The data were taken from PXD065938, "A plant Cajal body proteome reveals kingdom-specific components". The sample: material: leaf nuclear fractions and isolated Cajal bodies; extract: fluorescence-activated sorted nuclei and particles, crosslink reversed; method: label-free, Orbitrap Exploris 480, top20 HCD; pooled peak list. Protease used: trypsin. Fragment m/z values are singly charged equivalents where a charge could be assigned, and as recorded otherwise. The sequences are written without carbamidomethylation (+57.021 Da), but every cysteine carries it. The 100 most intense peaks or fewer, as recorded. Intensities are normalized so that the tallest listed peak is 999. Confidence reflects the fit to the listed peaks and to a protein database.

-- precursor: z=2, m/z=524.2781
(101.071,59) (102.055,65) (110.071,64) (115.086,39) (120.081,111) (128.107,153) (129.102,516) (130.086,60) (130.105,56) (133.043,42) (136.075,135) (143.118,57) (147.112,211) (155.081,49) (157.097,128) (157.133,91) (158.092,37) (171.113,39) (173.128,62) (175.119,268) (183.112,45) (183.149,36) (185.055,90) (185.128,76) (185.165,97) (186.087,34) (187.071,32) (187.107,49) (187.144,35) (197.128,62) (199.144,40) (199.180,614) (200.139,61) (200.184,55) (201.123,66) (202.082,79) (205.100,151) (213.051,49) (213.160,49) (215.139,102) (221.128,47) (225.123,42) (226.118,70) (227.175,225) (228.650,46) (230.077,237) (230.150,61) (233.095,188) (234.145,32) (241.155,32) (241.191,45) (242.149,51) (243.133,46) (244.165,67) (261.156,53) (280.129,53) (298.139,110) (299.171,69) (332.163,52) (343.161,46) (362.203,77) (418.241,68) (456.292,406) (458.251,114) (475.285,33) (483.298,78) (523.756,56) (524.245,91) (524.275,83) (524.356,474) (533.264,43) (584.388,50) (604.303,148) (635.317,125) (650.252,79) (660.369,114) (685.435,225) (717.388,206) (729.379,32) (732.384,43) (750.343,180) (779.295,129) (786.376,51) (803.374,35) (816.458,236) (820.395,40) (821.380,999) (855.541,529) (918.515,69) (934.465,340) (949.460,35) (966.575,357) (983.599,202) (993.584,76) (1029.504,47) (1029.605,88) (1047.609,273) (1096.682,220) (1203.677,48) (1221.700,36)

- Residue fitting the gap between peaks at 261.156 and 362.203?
  Peak-to-peak difference 101.047; matches threonine (T), residue mass 101.048.

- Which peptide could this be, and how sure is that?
  ILADCLTNK
Conf.: 99%

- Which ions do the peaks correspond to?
  129.10 → y1-H2O
130.09 → y1-NH3
130.11 → y1-H2O isotope
133.04 → Imm-C(cam)
147.11 → y1
199.18 → a2
200.18 → a2 isotope
227.18 → b2
261.16 → y2
362.20 → y3
475.29 → y4
524.28 → precursor++
635.32 → y5
750.34 → y6
803.37 → y7-H2O
821.38 → y7
934.47 → y8

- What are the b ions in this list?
  b2.